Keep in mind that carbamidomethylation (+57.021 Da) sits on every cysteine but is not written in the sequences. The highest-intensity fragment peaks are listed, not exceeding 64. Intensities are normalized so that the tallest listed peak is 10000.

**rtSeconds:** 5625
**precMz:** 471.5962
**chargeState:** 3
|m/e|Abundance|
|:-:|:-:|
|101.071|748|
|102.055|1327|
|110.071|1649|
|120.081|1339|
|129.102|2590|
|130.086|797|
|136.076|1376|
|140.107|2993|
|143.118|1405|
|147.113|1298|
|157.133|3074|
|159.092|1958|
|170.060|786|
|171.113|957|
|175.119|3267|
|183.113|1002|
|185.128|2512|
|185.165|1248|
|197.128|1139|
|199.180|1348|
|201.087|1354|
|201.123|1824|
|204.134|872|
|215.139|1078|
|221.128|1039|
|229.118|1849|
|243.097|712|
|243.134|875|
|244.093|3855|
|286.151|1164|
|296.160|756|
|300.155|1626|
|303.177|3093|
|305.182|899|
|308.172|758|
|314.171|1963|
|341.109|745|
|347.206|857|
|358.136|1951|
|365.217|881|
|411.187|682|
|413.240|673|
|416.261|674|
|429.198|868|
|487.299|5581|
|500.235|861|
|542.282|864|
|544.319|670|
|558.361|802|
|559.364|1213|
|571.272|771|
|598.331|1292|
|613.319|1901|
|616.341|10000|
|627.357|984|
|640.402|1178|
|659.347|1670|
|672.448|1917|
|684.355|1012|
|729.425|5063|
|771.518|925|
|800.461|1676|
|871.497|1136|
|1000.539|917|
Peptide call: LAEVEAALEK[Propionyl]QR
Conf.: fairly confident
Modifications: propionylation on K10 | Molecular formula: C61H105N17O21 | Theoretical neutral mass: 1411.7671 Da | Share of listed intensity explained: 56% | Backbone bonds with an ion: 10 of 11 | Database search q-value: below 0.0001 | Source protein: Plectin (PLEC, Q15149) | Residues: 1499-1510 | Measured neutral mass: 1411.767 Da
Peak annotations: y(4)+ 616.341; y(3)+ 487.299; y(5)+ 729.425; y(1)+ 175.119; y(2)+ 303.177; a(2)+ 157.133; b(2)+ 185.128; b(3)+ 314.171; b(6)+ 613.319; int. EV 229.118; int. EV-CO 201.123; y(6)+ 800.461; int. AEV 300.155; int. AE 201.087; imm(E) 102.055; y(4)-H2O+ 598.331; y(2)-NH3+ 286.151; y(7)+ 871.497; int. LE-CO 215.139; b(7)+ 684.355; y(8)+ 1000.539; y(5)++ 365.217; int. LE 243.134; int. AEVE 429.198; b(5)+ 542.282; b(3)-H2O+ 296.160; imm(Q) 101.071; b(4)+ 413.240

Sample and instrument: The study covers Escherichia coli and Homo sapiens. The sample: strain: A549; material: cells; treatment: 4% formaldehyde fixation; dose: 1 mM labeling reagent; time: 30 min labeling; medium: Ham's F-12K with 10% FBS. The protein sample was treated with trypsin for digestion. Spectra from Orbitrap Eclipse, fragmentation method HCD.